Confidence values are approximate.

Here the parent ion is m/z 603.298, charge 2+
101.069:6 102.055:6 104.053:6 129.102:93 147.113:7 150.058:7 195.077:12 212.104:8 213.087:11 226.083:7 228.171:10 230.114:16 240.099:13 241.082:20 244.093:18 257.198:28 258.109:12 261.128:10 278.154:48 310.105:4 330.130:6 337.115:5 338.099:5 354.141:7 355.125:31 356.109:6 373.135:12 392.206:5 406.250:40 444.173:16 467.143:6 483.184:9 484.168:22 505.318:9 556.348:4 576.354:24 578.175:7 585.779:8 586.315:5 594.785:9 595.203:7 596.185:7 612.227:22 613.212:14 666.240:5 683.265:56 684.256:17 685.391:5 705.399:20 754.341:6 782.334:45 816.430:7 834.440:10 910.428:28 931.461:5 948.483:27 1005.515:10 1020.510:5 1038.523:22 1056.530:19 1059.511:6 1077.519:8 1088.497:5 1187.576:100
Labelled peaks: {"683.265": "b_6-18", "278.154": "y_2", "782.334": "b_7-18", "406.250": "y_3", "355.125": "b_3-17", "910.428": "b_8-18", "257.198": "int(KK)", "948.483": "y_8", "576.354": "y_5", "1038.523": "b_9-18", "484.168": "b_4-17", "612.227": "b_5-18", "241.082": "b_2-17", "705.399": "y_6", "1056.530": "b_9", "244.093": "int(EN)", "444.173": "int(NEEA)", "230.114": "a_2", "613.212": "b_5-17", "240.099": "b_2-18", "258.109": "b_2", "373.135": "int(ENE)", "228.171": "int(VK)", "261.128": "y_2-17", "834.440": "y_7", "483.184": "b_4-18", "505.318": "y_4", "594.785": "prec-17(2+)", "1077.519": "y_9", "226.083": "int(EN-18)", "354.141": "b_3-18", "150.058": "y_1", "816.430": "y_7-18", "1059.511": "y_9-18", "330.130": "int(EEA)", "102.055": "imm E", "104.053": "imm M", "931.461": "y_8-17"}
Suggested sequence: QENEEAVKKM, probability 99%
Backbone bonds with an ion: 9 of 9
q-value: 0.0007
Source protein: Telomeric repeat-binding factor 2-interacting protein 1 (TERF2IP, Q9NYB0)
Residues whose order the peaks leave open: none

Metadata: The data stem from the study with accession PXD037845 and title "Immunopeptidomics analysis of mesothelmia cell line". Species sampled: Homo sapiens. The experiment did not involve protease digestion of the sample. Instrument for these spectra: Orbitrap Fusion.